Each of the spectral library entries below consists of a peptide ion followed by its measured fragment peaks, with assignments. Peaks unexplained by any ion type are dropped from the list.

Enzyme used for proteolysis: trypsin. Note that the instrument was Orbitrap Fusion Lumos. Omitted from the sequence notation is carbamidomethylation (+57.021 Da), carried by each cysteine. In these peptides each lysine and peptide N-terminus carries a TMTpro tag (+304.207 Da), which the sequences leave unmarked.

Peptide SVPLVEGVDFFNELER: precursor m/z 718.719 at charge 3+
(120.080 5) immonium F
(175.118 11) y1
(187.071 3) internal-EG
(211.143 4) internal-PL
(229.117 6) internal-VE
(272.123 3) internal-GVD
(286.138 6) internal-VEG
(304.161 5) y2
(305.214 3) intact tag
(310.212 2) internal-VPL
(391.161 2) internal-FNE
(392.245 17) b1
(417.245 9) y3
(463.318 7) a2
(473.303 8) b2-H2O
(491.314 88) b2
(546.287 6) y4
(588.367 4) b3
(643.303 3) y5-NH3
(660.329 16) y5
(673.455 12) a4
(701.450 100) b4
(772.524 3) a5
(790.376 2) y6-NH3
(800.518 20) b5
(807.397 26) y6
(929.561 6) b6
(937.443 2) y7-NH3
(954.464 31) y7
(986.580 8) b7
(1051.478 2) y8-H2O
(1069.492 32) y8
(1168.559 5) y9
(1225.580 17) y10
(1336.612 3) y11-H2O
(1337.611 4) y11-H2O iso1
(1354.624 9) y11
(1355.627 12) y11 iso1
(1453.686 2) y12
(1454.695 2) y12 iso1
Estimated confidence: confident